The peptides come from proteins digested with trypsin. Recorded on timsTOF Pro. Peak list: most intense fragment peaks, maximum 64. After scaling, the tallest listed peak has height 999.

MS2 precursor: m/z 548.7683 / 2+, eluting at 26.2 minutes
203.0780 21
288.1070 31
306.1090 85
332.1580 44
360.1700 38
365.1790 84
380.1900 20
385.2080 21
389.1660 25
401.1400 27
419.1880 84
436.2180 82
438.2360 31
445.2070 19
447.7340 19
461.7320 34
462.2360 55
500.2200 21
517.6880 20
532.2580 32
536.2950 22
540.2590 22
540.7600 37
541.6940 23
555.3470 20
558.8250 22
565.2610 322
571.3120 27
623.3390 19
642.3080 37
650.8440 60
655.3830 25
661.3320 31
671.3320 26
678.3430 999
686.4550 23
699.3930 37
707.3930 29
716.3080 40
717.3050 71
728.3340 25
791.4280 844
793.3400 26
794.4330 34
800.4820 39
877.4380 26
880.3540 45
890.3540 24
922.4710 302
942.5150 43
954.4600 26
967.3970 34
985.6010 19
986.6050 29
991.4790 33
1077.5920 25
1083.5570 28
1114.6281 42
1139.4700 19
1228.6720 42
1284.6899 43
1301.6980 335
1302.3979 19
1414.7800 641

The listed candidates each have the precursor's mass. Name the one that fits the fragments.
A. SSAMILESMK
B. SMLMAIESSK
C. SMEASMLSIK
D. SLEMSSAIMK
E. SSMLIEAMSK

E, peptide SSMLIEAMSK.

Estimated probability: 0.99
Peak annotations:
288.1070,b3-H2O
306.1090,b3
332.1580,internal-SML
365.1790,y3
419.1880,b4
436.2180,y4
445.2070,internal-IEAM
461.7320,y8²⁺
540.2590,prec-NH3²⁺
565.2610,y5
661.3320,b6
678.3430,y6
791.4280,y7
922.4710,y8
991.4790,y9-H2O